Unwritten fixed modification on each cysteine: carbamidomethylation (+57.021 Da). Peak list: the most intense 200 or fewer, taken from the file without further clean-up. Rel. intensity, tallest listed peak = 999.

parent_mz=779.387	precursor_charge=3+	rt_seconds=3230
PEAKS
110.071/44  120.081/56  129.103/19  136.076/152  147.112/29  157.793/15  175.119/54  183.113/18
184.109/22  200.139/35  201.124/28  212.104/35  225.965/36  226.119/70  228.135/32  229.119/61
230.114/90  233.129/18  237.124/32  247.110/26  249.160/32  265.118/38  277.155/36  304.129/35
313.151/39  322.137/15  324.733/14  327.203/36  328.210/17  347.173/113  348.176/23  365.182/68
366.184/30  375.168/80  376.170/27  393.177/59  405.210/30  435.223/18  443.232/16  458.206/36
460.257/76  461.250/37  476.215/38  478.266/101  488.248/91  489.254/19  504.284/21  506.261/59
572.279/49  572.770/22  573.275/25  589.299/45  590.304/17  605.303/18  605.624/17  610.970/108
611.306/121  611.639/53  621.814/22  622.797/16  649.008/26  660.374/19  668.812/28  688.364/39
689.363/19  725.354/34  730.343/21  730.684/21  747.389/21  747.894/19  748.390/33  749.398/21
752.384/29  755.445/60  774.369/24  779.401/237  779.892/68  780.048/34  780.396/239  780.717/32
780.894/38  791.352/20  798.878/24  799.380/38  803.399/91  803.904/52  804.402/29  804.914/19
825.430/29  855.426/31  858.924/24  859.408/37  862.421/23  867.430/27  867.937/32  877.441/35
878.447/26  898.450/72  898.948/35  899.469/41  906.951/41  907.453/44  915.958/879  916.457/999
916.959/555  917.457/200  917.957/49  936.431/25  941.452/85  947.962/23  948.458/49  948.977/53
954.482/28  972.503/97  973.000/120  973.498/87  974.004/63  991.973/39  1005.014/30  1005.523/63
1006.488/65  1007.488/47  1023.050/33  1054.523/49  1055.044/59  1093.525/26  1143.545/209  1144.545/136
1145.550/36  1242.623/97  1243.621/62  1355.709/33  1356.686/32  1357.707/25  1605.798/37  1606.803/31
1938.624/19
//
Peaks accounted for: 110.071 is imm H, 136.076 is imm Y, 175.119 is y1, 183.113 is internal VT-H2O, 201.124 is internal VT, 212.104 is b3-H2O, 226.119 is internal PQ, 230.114 is b3, 237.124 is internal TY-CO, 247.110 is internal TY-H2O, 249.160 is internal YL-CO, 265.118 is internal TY, 277.155 is internal YL, 313.151 is internal PQS, 365.182 is a4, 366.184 is a4+i, 375.168 is b4-H2O, 376.170 is b4-H2O+i, 393.177 is b4, 405.210 is y3, 435.223 is internal GTYL, 476.215 is internal PQSY, 478.266 is a5, 488.248 is b5-H2O, 489.254 is b5-H2O+i, 504.284 is y4, 506.261 is b5, 572.279 is y9(2+), 589.299 is internal PQSYL, 590.304 is internal PQSYL+i, 621.814 is y10(2+), 688.364 is internal PQSYLV, 689.363 is internal PQSYLV+i, 803.399 is y13(2+), 803.904 is y13(2+)+i, 804.402 is y13(2+)+2i, 858.924 is y14-NH3(2+), 867.430 is y14(2+), 867.937 is y14(2+)+i, 877.441 is y7, 878.447 is y7+i, 906.951 is y15-H2O(2+), 907.453 is y15-H2O(2+)+i, 915.958 is y15(2+), 916.457 is y15(2+)+i, 916.959 is y15(2+)+2i, 917.457 is y15(2+)+3i, 972.503 is y16(2+), 973.000 is y16(2+)+i, 973.498 is y16(2+)+2i, 974.004 is y16(2+)+3i, 1006.488 is y8, 1007.488 is y8+i, 1143.545 is y9, 1144.545 is y9+i, 1145.550 is y9+2i, 1242.623 is y10, 1243.621 is y10+i, 1355.709 is y11, 1605.798 is y13, 1606.803 is y13+i
Likeliest peptide: AGTYLPQSYLVHEEMIVTER (fairly confident)
Theoretical neutral mass: 2335.1518 Da | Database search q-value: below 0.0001 | Order not fixed by the main ion series: A1-T3, S8-Y9, E14-I16, T18-E19

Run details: Sample species: Scophthalmus maximus. Conditions of this sample: material: liver lipid droplets; time: 48 hours post-injection; treatment: PBS injection (control). The digestion used trypsin. Fragmentation was carried out by HCD, with Q Exactive HF as the instrument.